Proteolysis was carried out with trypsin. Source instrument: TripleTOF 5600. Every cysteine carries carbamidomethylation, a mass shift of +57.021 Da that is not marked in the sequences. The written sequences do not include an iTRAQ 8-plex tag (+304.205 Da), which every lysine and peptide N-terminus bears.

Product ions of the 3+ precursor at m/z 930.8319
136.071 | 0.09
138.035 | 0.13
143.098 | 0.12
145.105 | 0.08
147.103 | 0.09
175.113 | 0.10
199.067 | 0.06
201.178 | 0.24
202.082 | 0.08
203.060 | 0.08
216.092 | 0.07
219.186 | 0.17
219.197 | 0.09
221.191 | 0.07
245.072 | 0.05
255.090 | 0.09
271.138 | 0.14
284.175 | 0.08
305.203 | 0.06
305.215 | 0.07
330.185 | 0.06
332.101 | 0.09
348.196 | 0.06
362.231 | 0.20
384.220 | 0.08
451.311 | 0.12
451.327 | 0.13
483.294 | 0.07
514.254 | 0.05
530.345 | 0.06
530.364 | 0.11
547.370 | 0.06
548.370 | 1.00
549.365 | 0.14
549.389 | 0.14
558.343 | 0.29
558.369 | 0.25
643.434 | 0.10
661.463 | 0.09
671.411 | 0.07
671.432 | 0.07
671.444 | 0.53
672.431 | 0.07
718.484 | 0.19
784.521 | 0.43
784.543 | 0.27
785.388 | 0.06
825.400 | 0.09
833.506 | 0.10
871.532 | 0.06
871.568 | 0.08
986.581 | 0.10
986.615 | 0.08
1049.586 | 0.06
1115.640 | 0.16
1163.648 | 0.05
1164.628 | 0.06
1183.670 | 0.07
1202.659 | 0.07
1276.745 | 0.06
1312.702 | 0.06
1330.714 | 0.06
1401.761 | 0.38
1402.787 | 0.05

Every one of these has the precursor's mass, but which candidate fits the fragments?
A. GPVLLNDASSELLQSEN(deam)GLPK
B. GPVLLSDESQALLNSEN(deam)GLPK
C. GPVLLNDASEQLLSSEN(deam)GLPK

GPVLLSDESQALLNSEN(deam)GLPK, labeled B. The b and y ions that match come to 9 for A, 15 for B and 9 for C.

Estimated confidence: 0.99
Identified fragments:
451.311 y1
548.370 y2
661.463 y3
718.484 y4
833.506 y5
1049.586 y7
362.231 b1
671.444 b4
784.521 b5
871.568 b6
986.581 b7
1115.640 b8
1202.659 b9
1330.714 b10
1401.761 b11
1312.702 b10-H2O
530.364 a3
202.082 internal NS
305.215 intact tag